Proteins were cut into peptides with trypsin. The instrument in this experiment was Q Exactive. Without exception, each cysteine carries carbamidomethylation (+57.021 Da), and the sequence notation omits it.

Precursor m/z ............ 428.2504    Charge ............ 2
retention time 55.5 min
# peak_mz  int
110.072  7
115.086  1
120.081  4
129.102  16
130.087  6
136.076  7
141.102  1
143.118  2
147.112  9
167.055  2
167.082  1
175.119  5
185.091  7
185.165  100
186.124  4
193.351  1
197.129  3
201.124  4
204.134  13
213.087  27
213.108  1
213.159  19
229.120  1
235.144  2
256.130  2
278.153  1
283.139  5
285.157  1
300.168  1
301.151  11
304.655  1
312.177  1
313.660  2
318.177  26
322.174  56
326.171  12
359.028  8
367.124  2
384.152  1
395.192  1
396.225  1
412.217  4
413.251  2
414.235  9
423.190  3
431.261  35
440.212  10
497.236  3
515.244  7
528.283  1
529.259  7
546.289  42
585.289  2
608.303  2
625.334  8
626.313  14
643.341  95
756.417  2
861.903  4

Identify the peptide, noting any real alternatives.
VLPDLNGK
Probability: 0.99

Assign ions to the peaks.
[(147.112, "y1"), (204.134, "y2"), (318.177, "y3"), (431.261, "y4"), (546.289, "y5"), (643.341, "y6"), (322.174, "y6^2"), (756.417, "y7"), (213.159, "b2"), (129.102, "y1-H2O"), (130.087, "y1-NH3"), (186.124, "y2-H2O"), (300.168, "y3-H2O"), (301.151, "y3-NH3"), (413.251, "y4-H2O"), (414.235, "y4-NH3"), (529.259, "y5-NH3"), (625.334, "y6-H2O"), (626.313, "y6-NH3"), (313.660, "y6-NH3^2"), (185.165, "a2"), (185.091, "int(PD-CO)"), (201.124, "int(DL-CO)"), (213.087, "int(PD)"), (229.120, "int(DL)"), (285.157, "int(LNG)"), (326.171, "int(LPD)"), (440.212, "int(PDLN)"), (497.236, "int(PDLNG)")]

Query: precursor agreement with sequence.
Calc. m/z 428.2504, error +0.1 ppm.